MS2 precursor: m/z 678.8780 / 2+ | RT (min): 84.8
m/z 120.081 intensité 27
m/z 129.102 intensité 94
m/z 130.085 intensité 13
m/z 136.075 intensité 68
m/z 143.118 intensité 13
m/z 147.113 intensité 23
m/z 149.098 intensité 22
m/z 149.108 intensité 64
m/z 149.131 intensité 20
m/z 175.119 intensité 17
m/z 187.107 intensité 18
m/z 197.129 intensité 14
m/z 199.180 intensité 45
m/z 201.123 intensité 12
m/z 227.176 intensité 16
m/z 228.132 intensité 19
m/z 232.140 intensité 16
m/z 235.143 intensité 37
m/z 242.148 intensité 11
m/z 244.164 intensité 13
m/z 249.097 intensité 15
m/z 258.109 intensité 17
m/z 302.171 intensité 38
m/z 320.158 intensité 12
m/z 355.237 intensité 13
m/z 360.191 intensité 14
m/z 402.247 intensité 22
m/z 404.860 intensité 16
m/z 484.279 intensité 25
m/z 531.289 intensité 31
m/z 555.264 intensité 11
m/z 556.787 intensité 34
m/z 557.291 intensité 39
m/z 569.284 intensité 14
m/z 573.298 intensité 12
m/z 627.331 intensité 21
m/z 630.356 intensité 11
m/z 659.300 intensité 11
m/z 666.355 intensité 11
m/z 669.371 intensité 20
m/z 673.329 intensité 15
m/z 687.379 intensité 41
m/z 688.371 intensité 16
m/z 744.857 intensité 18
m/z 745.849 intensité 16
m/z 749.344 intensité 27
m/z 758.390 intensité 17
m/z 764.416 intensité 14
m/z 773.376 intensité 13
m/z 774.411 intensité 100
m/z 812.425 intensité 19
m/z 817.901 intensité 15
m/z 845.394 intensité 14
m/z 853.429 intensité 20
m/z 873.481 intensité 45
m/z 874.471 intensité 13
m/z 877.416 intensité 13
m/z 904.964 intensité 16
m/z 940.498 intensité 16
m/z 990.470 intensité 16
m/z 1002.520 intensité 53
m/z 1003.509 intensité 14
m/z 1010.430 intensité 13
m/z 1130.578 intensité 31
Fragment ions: 175.119 = y1 +R, 232.140 = y2 +G, 402.247 = y4 +GI, 531.289 = y5 +E, 630.356 = y6 +V, 687.379 = y7 +G, 774.411 = y8 +S, 873.481 = y9 +V, 1002.520 = y10 +E, 1130.578 = y11 +Q, 227.176 = b2 +LI, 355.237 = b3 +Q, 484.279 = b4 +E, 669.371 = y7-H2O, 556.787 = y11-H2O 2+, 199.180 = a2, 228.132 = internal GIG, 557.291 = y11-H2O 2+ 13C
Sequence: LIQEVSGVEGIGR
Reliability: very high
Elemental formula: C58H101N17O20
Calculated monoisotopic mass: 1355.7409 Da
Error: +0.4 ppm
Share of listed intensity explained: 38%
Neutral mass: 1355.741 Da
Residues the ladder does not order: G10-I11

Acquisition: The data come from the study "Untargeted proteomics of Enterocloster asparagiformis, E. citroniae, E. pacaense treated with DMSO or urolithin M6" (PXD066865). Conditions of this sample: material: cell lysate; treatment: vehicle (DMSO); time: 4 h. Digestion: trypsin. Acquired on Orbitrap Fusion.